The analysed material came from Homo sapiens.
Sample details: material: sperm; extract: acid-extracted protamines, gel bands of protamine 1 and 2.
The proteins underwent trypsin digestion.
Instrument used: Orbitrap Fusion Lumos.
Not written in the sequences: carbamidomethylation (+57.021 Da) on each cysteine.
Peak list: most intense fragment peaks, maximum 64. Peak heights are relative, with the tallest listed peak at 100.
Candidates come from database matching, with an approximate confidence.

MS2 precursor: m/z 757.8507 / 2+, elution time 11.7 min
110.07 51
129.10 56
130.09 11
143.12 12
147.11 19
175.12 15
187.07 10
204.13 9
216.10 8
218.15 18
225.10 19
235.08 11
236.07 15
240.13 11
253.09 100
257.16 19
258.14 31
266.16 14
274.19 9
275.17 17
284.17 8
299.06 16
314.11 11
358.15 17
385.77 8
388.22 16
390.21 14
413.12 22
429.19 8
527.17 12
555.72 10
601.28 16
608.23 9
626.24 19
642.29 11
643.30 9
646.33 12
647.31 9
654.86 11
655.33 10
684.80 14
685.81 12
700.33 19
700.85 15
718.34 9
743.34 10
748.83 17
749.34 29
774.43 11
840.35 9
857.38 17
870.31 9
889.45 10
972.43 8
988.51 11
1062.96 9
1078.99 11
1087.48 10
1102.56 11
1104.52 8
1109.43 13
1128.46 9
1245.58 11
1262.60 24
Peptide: DHCNVDEKEIQK, very strong, 99%
Matched intensity: 56%
Cleavages seen: 9 of 11
Protein's organism: Homo sapiens
Residues whose order the peaks leave open: K8-I10
Ion assignments:
110.07 51 imm. H
129.10 56 y1-H2O
130.09 11 y1-NH3
143.12 12 unknown
147.11 19 y1
175.12 15 unknown
187.07 10 unknown
204.13 9 unknown
216.10 8 unknown
218.15 18 unknown
225.10 19 a2
235.08 11 b2-H2O
236.07 15 unknown
240.13 11 unknown
253.09 100 b2
257.16 19 y2-H2O
258.14 31 y2-NH3
266.16 14 unknown
274.19 9 unknown
275.17 17 y2
284.17 8 unknown
299.06 16 unknown
314.11 11 unknown
358.15 17 unknown
385.77 8 unknown
388.22 16 unknown
390.21 14 unknown
413.12 22 b3
429.19 8 unknown
527.17 12 b4
555.72 10 unknown
601.28 16 unknown
608.23 9 b5-H2O
626.24 19 b5
642.29 11 unknown
643.30 9 unknown
646.33 12 unknown
647.31 9 unknown
654.86 11 unknown
655.33 10 unknown
684.80 14 b11²⁺
685.81 12 unknown
700.33 19 y11²⁺
700.85 15 unknown
718.34 9 unknown
743.34 10 unknown
748.83 17 precursor-H2O²⁺
749.34 29 precursor-NH3²⁺
774.43 11 y6
840.35 9 unknown
857.38 17 unknown
870.31 9 b7
889.45 10 y7
972.43 8 unknown
988.51 11 unknown
1062.96 9 unknown
1078.99 11 unknown
1087.48 10 unknown
1102.56 11 y9
1104.52 8 unknown
1109.43 13 b9-H2O
1128.46 9 unknown
1245.58 11 y10-NH3
1262.60 24 y10